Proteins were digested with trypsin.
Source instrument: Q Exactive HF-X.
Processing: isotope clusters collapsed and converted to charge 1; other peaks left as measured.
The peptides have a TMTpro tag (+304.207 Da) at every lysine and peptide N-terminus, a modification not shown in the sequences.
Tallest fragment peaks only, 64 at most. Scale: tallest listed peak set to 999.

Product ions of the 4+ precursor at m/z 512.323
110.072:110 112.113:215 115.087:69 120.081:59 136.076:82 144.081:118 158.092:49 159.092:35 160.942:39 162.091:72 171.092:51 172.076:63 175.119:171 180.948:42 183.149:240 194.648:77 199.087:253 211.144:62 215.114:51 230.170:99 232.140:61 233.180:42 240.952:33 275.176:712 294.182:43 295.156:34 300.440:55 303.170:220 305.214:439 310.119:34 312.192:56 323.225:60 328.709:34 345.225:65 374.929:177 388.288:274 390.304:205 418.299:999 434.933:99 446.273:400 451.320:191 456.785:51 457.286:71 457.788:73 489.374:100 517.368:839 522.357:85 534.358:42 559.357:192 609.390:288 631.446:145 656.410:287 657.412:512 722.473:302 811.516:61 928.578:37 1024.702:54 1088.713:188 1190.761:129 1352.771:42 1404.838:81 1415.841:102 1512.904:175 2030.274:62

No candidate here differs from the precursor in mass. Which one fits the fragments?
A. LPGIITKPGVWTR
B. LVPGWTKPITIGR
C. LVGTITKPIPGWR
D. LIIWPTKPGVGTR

Candidate B.

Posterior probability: 99%
Assignments: 158.092 y_1-NH3; 159.092 imm. W; 175.119 y_1; 215.114 y_2-NH3; 232.140 y_2; 294.182 internal PIT-H2O; 305.214 intact tag; 312.192 internal PIT; 328.709 y_6++; 345.225 y_3; 390.304 a_1; 418.299 b_1; 446.273 y_4; 489.374 a_2; 517.368 b_2; 559.357 y_5; 656.410 y_6; 1088.713 y_7; 1415.841 y_10-NH3